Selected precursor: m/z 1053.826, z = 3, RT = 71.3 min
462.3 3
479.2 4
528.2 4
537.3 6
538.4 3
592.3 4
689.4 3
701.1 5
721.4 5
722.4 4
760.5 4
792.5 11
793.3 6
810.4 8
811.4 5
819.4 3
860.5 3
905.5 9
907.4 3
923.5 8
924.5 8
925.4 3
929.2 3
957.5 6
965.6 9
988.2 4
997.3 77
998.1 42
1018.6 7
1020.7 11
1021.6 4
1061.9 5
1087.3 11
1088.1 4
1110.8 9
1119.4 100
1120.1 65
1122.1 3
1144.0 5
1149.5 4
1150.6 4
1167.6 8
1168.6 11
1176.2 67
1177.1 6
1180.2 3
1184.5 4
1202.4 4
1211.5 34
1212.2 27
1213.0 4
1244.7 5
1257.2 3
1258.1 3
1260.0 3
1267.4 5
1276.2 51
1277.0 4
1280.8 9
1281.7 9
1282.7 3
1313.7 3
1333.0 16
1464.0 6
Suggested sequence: SFDFLEALDEPTM(ox)ETHPEPPPPEPAPPR
Match confidence: 90%
Lower-ranked matches: nothing close
Modifications: oxidation on M13
Monoisotopic mass: 3158.4543 Da
Intensity explained: 41%
Bonds covered: 8 of 27
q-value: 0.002
Order not fixed by the main ion series: S1-E6, D9-E10, P11-H16, P17-P19, P21-E23, P24-R28
Annotated peaks:
462.3 3 unknown
479.2 4 unknown
528.2 4 unknown
537.3 6 y5
538.4 3 y5+i
592.3 4 unknown
689.4 3 unknown
701.1 5 unknown
721.4 5 b6-18
722.4 4 unknown
760.5 4 unknown
792.5 11 b7-18
793.3 6 b7-18+i
810.4 8 b7
811.4 5 b7+i
819.4 3 unknown
860.5 3 y8
905.5 9 b8-18
907.4 3 unknown
923.5 8 b8
924.5 8 unknown
925.4 3 unknown
929.2 3 unknown
957.5 6 y9
965.6 9 unknown
988.2 4 unknown
997.3 77 y18(2+)
998.1 42 unknown
1018.6 7 unknown
1020.7 11 unknown
1021.6 4 unknown
1061.9 5 unknown
1087.3 11 unknown
1088.1 4 unknown
1110.8 9 y20-17(2+)
1119.4 100 y20(2+)
1120.1 65 unknown
1122.1 3 unknown
1144.0 5 unknown
1149.5 4 b10-18
1150.6 4 unknown
1167.6 8 b10
1168.6 11 unknown
1176.2 67 unknown
1177.1 6 unknown
1180.2 3 unknown
1184.5 4 unknown
1202.4 4 unknown
1211.5 34 y22(2+)
1212.2 27 unknown
1213.0 4 unknown
1244.7 5 unknown
1257.2 3 unknown
1258.1 3 unknown
1260.0 3 unknown
1267.4 5 unknown
1276.2 51 unknown
1277.0 4 unknown
1280.8 9 y12
1281.7 9 y12+i
1282.7 3 unknown
1313.7 3 unknown
1333.0 16 unknown
1464.0 6 unknown

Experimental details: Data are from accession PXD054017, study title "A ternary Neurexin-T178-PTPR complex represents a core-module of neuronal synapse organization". Species listed for the study: Mus musculus and Rattus norvegicus. Experimental condition: material: brain membrane fraction; treatment: affinity purification with anti-NRX1A; method: Orbitrap Elite, CID top10. Enzyme: trypsin. The method of fragmentation was CID. Low-resolution MS/MS; allow 0.5 m/z on fragment masses.